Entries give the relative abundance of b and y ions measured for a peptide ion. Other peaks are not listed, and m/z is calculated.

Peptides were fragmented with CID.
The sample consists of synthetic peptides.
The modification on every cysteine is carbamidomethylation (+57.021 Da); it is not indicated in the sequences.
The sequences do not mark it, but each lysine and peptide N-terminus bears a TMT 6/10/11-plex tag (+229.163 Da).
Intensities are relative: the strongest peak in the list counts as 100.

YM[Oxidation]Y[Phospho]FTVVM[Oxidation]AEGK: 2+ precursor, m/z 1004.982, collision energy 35
376.276  65 y1
393.234  28 b1
433.297  100 y2
489.778  13 y7(2+)
540.269  12 b2
562.340  42 y3
613.836  11 y9(2+)
633.377  47 y4
735.351  16 y10(2+)
780.412  64 y5
783.299  20 b3
808.869  3 y11(2+)
879.481  89 y6
930.367  44 b4
978.549  66 y7
1031.415  15 b5
1079.597  31 y8
1130.483  56 b6
1226.665  20 y9
1229.552  71 b7
1376.587  27 b8
1447.624  25 b9
1469.695  19 y10
1576.667  44 b10
1616.730  21 y11
1633.688  23 b11

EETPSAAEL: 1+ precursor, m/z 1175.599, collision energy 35
359.213  6 b1
488.255  27 b2
587.304  8 y6
589.303  55 b3
686.356  2 b4
688.351  2 y7
773.388  19 b5
817.394  1 y8
844.425  51 b6
915.462  59 b7
1044.505  100 b8

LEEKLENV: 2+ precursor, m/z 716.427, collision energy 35
343.254  8 b1
472.297  12 b2
479.802  16 b4(2+)
536.344  15 b5(2+)
545.303  1 y7(2+)
600.866  53 b6(2+)
601.339  58 b3
657.887  100 b7(2+)
831.514  12 y5
958.597  2 b4
960.556  11 y6
1071.681  3 b5
1089.599  12 y7
1200.724  2 b6